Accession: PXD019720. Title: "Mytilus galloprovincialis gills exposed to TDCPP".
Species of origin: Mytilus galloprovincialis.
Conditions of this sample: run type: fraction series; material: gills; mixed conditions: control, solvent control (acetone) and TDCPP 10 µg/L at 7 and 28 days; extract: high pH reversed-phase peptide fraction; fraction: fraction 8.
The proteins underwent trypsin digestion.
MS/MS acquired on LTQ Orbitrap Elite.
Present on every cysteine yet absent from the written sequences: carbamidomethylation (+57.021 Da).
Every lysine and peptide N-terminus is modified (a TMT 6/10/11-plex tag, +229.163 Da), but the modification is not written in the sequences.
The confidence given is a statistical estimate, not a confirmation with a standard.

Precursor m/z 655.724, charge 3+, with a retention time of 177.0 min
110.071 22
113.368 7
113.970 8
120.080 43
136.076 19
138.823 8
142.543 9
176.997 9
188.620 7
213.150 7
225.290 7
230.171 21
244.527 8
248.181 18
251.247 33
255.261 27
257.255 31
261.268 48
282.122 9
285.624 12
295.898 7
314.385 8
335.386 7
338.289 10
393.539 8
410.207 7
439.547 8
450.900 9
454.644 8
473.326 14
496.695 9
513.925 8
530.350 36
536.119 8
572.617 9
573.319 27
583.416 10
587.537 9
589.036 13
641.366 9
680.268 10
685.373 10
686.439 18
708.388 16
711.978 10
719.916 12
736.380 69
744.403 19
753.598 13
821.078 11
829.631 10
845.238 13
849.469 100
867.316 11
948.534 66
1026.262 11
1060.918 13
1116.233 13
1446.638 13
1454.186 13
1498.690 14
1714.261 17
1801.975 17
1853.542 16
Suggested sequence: QTNYLVFAIGVGPK
Posterior probability: 99%
Elemental formula: C87[13C]8H151N19[15N]2O23; Calculated monoisotopic mass: 1964.1501 Da; Bond coverage: 7 of 13; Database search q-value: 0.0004
Fragment matches:
- y2, 473.33
- y3, 530.35
- y5, 686.44
- b3, 573.32
- b4, 736.38
- b5, 849.47
- b6, 948.53
- a4, 708.39
- imm(F), 120.08
- imm(Y), 136.08
- tag ion, 230.17